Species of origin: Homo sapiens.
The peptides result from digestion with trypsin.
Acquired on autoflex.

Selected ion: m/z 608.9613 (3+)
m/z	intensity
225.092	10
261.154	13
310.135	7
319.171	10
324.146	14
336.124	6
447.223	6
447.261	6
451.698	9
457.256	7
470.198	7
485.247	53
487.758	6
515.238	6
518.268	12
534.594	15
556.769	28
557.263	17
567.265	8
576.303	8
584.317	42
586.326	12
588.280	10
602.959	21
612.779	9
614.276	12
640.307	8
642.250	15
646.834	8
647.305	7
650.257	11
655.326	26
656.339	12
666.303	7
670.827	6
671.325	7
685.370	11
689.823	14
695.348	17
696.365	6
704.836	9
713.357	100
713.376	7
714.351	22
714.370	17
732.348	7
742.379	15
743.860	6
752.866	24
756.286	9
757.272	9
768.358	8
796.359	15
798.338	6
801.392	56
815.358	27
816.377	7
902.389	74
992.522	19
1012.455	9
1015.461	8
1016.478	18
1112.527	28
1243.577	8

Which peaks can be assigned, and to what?
y2 = 261.154, int SFLV = 447.261, y7++ = 451.698, a4 = 457.256, b4 = 485.247, y4 = 518.268, y9++ = 556.769, b5 = 584.317, prec-H2O+++ = 602.959, y10-NH3++ = 612.779, y5 = 655.326, int PISC[Carbamidomethyl]HA = 666.303, y11++ = 670.827, y11++ 13C = 671.325, b12++ = 689.823, b6-H2O = 695.348, b6 = 713.357, y6-NH3 = 798.338, y6 = 815.358, y7 = 902.389, b9-H2O = 992.522, y9 = 1112.527

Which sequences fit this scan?
HSFLVEPISC[Carbamidomethyl]HAWNK
Estimated probability: 0.99

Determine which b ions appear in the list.
b4, b5, b6 and b12.